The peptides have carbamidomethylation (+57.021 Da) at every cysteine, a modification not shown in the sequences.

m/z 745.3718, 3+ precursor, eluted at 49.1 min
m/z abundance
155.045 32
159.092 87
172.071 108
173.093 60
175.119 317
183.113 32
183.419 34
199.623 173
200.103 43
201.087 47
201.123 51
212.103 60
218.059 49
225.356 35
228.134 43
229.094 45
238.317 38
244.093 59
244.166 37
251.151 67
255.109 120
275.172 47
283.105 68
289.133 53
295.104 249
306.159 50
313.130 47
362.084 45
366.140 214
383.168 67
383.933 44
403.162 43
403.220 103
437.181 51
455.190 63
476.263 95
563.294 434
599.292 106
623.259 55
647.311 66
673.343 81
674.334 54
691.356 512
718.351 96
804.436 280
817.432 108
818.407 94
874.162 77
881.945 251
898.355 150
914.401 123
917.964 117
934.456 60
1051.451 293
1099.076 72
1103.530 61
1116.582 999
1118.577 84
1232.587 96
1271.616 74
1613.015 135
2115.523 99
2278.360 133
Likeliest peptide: AGNGTAEFVRDPSQLQSAVMR - 90%
Mods: none
Formula: C93H152N30O32S
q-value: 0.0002
Source protein: Putative vacuolar protein sorting 26, vps26 (A0A3Q0KV65)
Order not fixed by the main ion series: A1-A6, F8-D11, P12-Q14, A18-V19
Ions assigned: {"y1": 175.119, "y2": 306.159, "y4": 476.263, "y5": 563.294, "y6": 691.356, "y7": 804.436, "y10": 1116.582, "y14(2+)": 817.432, "y15(2+)": 881.945, "y2-NH3": 289.133, "y6-H2O": 673.343, "y6-NH3": 674.334, "b4-NH3": 283.105, "b5-H2O": 383.168, "b6-NH3": 455.190, "b12-H2O(2+)": 599.292, "int(GN)": 172.071, "int(TA)": 173.093, "int(AE)": 201.087, "int(GNG)": 229.094}

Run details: Species of origin: Schistosoma mansoni. Sample conditions: material: esophageal fragment; time: adult, 45 days after mouse infection. The protein sample was treated with trypsin for digestion.